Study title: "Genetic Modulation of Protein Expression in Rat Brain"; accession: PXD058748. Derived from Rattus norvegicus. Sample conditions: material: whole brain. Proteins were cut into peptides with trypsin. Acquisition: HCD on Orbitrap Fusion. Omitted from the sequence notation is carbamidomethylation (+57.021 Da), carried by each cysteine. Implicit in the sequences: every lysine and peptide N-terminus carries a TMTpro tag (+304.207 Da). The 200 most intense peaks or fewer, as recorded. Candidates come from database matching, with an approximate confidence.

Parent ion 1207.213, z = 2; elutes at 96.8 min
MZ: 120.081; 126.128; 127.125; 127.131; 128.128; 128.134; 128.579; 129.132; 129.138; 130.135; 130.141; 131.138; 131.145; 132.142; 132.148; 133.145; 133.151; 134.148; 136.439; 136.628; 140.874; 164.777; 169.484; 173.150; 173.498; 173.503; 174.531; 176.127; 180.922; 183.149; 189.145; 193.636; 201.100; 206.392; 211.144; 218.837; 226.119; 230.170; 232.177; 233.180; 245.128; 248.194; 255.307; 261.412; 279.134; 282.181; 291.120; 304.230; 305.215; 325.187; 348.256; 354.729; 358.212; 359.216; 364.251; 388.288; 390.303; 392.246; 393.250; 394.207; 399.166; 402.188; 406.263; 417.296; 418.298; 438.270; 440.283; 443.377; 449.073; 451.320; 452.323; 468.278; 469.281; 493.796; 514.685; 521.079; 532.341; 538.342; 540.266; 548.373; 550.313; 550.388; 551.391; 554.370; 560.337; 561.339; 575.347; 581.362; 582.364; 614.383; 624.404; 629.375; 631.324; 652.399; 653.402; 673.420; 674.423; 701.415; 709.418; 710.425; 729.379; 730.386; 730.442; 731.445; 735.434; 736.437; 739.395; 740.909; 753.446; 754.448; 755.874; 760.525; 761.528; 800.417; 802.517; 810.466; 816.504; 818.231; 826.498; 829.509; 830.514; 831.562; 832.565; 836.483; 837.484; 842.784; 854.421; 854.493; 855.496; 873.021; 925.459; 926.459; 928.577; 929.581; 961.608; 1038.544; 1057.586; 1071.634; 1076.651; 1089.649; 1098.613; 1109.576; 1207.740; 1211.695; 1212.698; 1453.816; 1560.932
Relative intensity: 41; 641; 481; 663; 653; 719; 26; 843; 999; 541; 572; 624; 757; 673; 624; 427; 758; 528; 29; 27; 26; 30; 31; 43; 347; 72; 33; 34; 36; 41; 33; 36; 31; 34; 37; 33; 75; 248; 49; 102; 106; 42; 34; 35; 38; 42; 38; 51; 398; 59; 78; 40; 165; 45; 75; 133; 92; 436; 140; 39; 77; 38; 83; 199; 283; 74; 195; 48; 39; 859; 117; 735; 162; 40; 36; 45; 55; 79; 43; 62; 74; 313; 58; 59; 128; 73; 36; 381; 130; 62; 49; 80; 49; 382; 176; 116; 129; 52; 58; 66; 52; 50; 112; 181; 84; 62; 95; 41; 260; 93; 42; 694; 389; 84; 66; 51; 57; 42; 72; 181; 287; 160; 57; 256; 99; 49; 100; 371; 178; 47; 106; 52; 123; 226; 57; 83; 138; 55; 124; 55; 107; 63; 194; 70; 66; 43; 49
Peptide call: YLATTPFLLEEAPIVK
Conf.: 99%
Lower-ranked matches: none
Molecular formula: C103[13C]14H187N19[15N]4O30
Matched intensity: 71%
Backbone bonds with an ion: 13 of 15
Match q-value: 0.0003
Observed mass: 2412.411 Da
Residues whose order the peaks leave open: P6-F7, P13-I14
What each peak is:
* 120.081 = imm F
* 126.128 = tag reporter
* 127.125 = tag reporter
* 127.131 = tag reporter
* 128.128 = tag reporter
* 128.134 = tag reporter
* 129.132 = tag reporter
* 129.138 = tag reporter
* 130.135 = tag reporter
* 130.141 = tag reporter
* 131.138 = tag reporter
* 131.145 = tag reporter
* 132.142 = tag reporter
* 132.148 = tag reporter
* 133.145 = tag reporter
* 133.151 = tag reporter
* 134.148 = tag reporter
* 183.149 = internal PI-CO
* 211.144 = internal PI
* 245.128 = internal PF
* 282.181 = internal API
* 305.215 = intact tag
* 358.212 = internal PFL
* 359.216 = internal PFL M+1
* 440.283 = a1
* 451.320 = y1
* 452.323 = y1 M+1
* 468.278 = b1
* 469.281 = b1 M+1
* 550.388 = y2
* 551.391 = y2 M+1
* 581.362 = b2
* 582.364 = b2 M+1
* 624.404 = a3
* 652.399 = b3
* 653.402 = b3 M+1
* 729.379 = internal PFLLEE
* 735.434 = b4-H2O
* 736.437 = b4-H2O M+1
* 753.446 = b4
* 754.448 = b4 M+1
* 760.525 = y4
* 761.528 = y4 M+1
* 826.498 = a5
* 831.562 = y5
* 832.565 = y5 M+1
* 836.483 = b5-H2O
* 837.484 = b5-H2O M+1
* 854.493 = b5
* 855.496 = b5 M+1
* 1071.634 = y7-H2O
* 1089.649 = y7
* 1098.613 = b7
* 1211.695 = b8
* 1212.698 = b8 M+1
* 1453.816 = b10